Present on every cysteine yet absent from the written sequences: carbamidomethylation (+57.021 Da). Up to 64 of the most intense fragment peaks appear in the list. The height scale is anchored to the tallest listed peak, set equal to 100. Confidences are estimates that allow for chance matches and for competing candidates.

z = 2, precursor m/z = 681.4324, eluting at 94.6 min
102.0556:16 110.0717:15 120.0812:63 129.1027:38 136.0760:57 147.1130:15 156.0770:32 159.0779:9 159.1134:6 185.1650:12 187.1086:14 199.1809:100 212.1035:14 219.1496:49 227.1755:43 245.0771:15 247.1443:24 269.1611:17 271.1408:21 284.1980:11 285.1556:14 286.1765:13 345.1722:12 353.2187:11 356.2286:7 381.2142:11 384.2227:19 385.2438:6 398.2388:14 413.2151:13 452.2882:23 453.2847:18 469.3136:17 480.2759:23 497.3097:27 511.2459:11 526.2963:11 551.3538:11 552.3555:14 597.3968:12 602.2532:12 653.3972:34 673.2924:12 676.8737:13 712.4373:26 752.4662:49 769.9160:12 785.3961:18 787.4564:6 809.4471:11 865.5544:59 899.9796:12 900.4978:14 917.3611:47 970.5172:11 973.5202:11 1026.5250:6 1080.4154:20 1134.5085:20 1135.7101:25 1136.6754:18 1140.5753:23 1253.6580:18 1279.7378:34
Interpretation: LLGNVLVTVLAIH (prob. 0.99)
Chemical formula: C64H112N16O16; Calculated monoisotopic mass: 1360.8442 Da; Bonds covered: 10 of 12; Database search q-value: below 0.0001; Order not fixed by the main ion series: L10-A11
Annotated peaks:
102.0556 16 ?
110.0717 15 Imm-H
120.0812 63 ?
129.1027 38 ?
136.0760 57 ?
147.1130 15 ?
156.0770 32 y(1)
159.0779 9 ?
159.1134 6 ?
185.1650 12 ?
187.1086 14 ?
199.1809 100 a(2)
212.1035 14 ?
219.1496 49 ?
227.1755 43 b(2)
245.0771 15 ?
247.1443 24 ?
269.1611 17 y(2)
271.1408 21 int GNV
284.1980 11 b(3)
285.1556 14 int LGN
286.1765 13 ?
345.1722 12 ?
353.2187 11 ?
356.2286 7 ?
381.2142 11 b(4)-NH3
384.2227 19 int LGNV
385.2438 6 int TVLA
398.2388 14 b(4)
413.2151 13 ?
452.2882 23 ?
453.2847 18 y(4)
469.3136 17 a(5)
480.2759 23 b(5)-NH3
497.3097 27 b(5)
511.2459 11 ?
526.2963 11 ?
551.3538 11 ?
552.3555 14 y(5)
597.3968 12 ?
602.2532 12 ?
653.3972 34 y(6)
673.2924 12 ?
676.8737 13 ?
712.4373 26 ?
752.4662 49 y(7)
769.9160 12 ?
785.3961 18 ?
787.4564 6 ?
809.4471 11 ?
865.5544 59 y(8)
899.9796 12 ?
900.4978 14 ?
917.3611 47 ?
970.5172 11 ?
973.5202 11 ?
1026.5250 6 ?
1080.4154 20 ?
1134.5085 20 ?
1135.7101 25 ?
1136.6754 18 ?
1140.5753 23 ?
1253.6580 18 ?
1279.7378 34 ?

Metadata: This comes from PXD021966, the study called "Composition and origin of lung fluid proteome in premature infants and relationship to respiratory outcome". Sample species: Homo sapiens. Tracheal aspirate supernatants and plasma reduced with DTT, alkylated with iodoacetamide, trypsin digested; label-free nanoUPLC (NanoAcquity) MS/MS on Q Exactive Plus; Protein Prospector quantitation. The sample: material: tracheal aspirate; clinical group: intubated premature infant with lung injury. Proteins were proteolysed with trypsin. Ion dissociation was performed by HCD.